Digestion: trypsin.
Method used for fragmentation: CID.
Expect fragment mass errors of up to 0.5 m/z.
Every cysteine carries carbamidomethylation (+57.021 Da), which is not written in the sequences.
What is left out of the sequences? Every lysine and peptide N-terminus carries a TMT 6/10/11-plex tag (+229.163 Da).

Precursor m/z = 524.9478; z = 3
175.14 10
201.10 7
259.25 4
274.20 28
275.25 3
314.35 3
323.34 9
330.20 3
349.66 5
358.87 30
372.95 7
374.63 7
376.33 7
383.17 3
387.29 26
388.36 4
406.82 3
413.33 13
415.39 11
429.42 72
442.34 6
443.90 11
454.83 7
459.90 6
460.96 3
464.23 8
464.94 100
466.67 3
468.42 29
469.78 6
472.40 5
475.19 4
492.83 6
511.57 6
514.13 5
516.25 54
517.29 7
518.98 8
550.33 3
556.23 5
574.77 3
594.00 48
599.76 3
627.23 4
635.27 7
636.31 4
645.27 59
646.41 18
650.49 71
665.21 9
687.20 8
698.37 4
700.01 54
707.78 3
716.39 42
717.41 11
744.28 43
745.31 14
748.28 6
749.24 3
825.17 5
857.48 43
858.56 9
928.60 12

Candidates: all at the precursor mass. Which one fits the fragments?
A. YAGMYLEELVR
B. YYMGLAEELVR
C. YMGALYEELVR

Best fit: B
Count the b and y ions that match: 9 for A, 15 for B and 8 for C.

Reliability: 99%
Fragment ions:
  175.14 y1
  274.20 y2
  323.34 y5^2+
  358.87 y6^2+
  387.29 y3
  388.36 y3 M+1
  415.39 y7^2+
  429.42 b5^2+
  443.90 y8^2+
  464.94 b6^2+
  516.25 y4
  517.29 y4 M+1
  556.23 b2
  594.00 b8^2+
  645.27 y5
  646.41 y5 M+1
  650.49 b9^2+
  698.37 y6-H2O
  700.01 b10^2+
  716.39 y6
  717.41 y6 M+1
  744.28 b4
  745.31 b4 M+1
  857.48 b5
  858.56 b5 M+1
  928.60 b6